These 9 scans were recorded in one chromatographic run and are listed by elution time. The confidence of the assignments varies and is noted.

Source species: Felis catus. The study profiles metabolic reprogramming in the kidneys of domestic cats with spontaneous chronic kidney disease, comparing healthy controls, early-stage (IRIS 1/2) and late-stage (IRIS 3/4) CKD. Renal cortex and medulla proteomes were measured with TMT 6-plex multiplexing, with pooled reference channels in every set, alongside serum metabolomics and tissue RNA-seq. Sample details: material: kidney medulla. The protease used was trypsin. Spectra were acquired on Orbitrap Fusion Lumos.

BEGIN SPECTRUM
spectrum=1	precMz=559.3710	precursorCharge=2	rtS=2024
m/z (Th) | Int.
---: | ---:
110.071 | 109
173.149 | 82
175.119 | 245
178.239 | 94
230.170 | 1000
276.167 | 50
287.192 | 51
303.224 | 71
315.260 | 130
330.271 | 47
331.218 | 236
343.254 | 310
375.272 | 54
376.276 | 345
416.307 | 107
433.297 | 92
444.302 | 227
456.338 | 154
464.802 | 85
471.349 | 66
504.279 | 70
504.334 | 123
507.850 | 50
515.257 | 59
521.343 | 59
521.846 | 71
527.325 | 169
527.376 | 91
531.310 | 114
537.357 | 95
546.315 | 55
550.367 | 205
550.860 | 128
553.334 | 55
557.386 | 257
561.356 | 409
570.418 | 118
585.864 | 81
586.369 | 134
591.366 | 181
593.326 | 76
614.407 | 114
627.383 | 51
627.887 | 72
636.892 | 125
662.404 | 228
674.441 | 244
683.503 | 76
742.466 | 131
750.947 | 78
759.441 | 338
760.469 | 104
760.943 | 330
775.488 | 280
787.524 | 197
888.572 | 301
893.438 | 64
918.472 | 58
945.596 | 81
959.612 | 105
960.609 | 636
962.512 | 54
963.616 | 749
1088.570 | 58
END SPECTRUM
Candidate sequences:
1) [+229.1629]-TLGLAGK[+229.1629] | 35%
2) [+229.1629]-TLLGAGK[+229.1629] | 5%
The order of two neighbouring residues is in doubt.
Fragment matches (first sequence): y1 = 376.276, y2 = 433.297, y3 = 504.334, y5 = 674.441, y6 = 787.524, b1 = 331.218, b2 = 444.302, b4 = 614.407, b6 = 742.466, a1 = 303.224, a2 = 416.307, precursor-H2O++ = 550.367, precursor-NH3++ = 550.860, intact tag = 230.170

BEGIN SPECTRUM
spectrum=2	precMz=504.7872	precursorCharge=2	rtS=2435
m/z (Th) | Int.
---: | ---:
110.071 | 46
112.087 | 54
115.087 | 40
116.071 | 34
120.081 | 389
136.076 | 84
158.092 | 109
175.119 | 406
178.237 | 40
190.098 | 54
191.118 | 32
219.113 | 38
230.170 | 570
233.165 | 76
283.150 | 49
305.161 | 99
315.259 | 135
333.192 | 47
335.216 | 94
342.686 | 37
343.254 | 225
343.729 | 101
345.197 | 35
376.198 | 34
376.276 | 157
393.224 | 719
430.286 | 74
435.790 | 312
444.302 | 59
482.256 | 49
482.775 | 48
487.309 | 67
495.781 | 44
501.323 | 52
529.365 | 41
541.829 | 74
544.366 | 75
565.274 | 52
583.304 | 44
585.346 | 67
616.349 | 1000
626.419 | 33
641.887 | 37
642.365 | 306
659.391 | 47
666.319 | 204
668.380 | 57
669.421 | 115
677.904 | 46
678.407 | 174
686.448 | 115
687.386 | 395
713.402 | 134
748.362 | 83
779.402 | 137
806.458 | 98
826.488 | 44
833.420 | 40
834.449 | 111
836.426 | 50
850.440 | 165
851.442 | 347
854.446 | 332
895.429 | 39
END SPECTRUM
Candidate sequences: unidentified

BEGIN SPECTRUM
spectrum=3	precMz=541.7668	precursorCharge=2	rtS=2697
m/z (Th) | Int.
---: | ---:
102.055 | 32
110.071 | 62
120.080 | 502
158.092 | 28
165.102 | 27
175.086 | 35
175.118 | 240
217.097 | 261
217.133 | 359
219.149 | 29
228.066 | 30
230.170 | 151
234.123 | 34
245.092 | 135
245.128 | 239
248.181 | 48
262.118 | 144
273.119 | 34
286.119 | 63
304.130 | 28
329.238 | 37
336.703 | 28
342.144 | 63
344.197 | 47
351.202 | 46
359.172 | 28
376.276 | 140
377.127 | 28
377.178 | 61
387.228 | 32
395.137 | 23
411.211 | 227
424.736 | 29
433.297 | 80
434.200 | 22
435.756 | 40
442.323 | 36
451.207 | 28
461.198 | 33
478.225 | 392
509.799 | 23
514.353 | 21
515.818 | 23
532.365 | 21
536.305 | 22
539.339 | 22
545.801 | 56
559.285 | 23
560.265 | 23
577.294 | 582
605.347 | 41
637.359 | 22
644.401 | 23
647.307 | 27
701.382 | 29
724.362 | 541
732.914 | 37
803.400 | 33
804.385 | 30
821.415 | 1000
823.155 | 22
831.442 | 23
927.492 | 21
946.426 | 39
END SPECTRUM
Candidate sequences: unknown

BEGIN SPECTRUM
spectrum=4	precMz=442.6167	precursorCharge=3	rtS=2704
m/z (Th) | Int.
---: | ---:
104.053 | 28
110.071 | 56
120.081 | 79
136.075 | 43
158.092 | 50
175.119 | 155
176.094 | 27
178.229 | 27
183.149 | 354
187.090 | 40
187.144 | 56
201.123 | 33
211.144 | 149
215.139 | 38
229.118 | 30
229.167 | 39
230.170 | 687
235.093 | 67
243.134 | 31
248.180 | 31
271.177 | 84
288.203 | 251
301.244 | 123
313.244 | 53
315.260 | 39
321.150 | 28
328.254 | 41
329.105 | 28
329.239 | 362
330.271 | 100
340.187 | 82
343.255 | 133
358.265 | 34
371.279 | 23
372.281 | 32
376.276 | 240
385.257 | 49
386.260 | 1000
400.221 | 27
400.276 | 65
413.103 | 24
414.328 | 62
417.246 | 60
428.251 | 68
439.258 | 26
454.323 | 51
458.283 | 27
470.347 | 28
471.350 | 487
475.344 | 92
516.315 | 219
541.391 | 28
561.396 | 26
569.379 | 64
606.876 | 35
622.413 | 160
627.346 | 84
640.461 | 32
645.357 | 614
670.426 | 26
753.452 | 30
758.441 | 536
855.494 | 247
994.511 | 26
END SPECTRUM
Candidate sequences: no reliable match

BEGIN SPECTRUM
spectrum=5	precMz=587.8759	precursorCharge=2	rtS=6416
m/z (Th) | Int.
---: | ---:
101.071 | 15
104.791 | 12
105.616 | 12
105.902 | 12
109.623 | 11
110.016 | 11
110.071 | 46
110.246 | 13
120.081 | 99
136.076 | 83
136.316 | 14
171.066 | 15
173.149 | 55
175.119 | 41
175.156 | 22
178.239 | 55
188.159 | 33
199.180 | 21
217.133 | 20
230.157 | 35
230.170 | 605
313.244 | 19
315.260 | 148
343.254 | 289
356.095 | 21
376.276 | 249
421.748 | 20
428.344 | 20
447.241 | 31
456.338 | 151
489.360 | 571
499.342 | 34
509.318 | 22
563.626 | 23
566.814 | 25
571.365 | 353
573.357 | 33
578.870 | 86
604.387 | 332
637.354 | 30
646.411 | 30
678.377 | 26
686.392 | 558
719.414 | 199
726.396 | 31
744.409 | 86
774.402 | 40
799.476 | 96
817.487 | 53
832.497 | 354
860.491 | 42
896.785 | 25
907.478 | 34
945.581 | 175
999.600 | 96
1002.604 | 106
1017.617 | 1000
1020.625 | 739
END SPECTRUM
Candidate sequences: no confident match

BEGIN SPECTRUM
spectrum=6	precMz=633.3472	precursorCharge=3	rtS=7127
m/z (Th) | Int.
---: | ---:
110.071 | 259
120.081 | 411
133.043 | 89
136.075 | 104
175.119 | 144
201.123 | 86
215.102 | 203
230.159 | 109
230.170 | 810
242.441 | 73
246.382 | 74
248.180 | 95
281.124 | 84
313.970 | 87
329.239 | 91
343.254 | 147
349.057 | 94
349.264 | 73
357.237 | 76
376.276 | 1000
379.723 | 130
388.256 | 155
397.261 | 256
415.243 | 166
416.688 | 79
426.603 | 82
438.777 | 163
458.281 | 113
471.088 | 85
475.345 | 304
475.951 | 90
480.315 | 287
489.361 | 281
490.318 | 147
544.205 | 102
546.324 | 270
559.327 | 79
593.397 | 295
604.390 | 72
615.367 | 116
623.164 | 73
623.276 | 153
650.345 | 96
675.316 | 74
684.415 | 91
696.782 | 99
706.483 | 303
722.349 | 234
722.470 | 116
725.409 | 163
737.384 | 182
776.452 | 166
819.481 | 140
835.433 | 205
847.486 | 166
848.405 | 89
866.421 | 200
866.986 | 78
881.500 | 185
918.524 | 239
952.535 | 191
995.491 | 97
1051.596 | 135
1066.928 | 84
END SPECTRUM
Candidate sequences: not identified
Some peaks fit a peptide that may have been co-isolated: [+229.1629]-LQAFSAAIESC[+57.0215]NK[+229.1629] (3+, m/z 633.01): y1 = 376.276, y2 = 490.318, y3 = 650.345, y4 = 737.384, b5 = 776.452, b6 = 847.486, y5 = 866.421, b7 = 918.524

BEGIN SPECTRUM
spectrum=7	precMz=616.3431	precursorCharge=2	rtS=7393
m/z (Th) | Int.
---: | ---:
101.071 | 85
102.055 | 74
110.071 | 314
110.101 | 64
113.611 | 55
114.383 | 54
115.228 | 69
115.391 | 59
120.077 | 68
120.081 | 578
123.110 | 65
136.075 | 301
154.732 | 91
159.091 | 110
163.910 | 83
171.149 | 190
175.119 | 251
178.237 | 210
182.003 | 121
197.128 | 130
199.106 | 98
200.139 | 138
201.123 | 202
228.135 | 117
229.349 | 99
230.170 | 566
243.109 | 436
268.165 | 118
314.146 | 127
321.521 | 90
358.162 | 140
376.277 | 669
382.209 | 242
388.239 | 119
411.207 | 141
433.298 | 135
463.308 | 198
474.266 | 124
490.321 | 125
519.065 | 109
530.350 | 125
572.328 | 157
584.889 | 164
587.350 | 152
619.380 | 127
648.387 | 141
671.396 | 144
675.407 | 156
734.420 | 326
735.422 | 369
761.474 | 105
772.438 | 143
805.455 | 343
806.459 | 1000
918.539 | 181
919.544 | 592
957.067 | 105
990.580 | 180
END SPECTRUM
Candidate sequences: no reliable match

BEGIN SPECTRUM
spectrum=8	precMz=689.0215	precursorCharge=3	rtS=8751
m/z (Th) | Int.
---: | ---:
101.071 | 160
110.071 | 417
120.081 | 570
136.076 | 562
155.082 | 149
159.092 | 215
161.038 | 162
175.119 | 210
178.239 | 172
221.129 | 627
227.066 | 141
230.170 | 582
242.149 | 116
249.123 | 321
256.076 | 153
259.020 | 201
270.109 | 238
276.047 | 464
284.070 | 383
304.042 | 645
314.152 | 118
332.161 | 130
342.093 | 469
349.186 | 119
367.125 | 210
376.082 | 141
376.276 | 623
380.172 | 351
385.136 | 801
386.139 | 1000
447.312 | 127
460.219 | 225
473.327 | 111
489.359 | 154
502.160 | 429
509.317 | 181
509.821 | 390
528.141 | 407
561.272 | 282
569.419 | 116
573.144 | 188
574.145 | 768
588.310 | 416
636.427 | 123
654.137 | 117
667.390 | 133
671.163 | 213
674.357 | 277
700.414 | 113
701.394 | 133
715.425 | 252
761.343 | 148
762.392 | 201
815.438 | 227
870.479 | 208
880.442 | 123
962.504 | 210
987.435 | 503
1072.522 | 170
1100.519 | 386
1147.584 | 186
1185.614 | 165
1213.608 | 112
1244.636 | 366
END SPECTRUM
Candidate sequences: unknown

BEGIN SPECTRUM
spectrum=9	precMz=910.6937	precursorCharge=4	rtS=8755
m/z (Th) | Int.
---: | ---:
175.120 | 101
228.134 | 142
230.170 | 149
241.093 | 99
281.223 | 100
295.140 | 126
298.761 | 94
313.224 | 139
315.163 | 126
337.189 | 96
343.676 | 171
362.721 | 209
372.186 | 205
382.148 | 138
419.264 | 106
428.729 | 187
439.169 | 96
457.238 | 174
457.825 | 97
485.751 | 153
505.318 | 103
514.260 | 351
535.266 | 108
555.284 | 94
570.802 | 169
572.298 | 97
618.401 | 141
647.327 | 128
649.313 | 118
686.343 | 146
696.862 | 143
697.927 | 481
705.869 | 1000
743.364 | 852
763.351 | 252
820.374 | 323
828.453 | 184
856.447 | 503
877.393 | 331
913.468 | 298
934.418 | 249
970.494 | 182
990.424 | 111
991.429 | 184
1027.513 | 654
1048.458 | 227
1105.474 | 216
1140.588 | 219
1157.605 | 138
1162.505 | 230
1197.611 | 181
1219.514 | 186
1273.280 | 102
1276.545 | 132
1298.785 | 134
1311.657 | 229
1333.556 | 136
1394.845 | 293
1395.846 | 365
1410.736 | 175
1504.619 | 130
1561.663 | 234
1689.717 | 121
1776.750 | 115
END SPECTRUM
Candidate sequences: no peptide assigned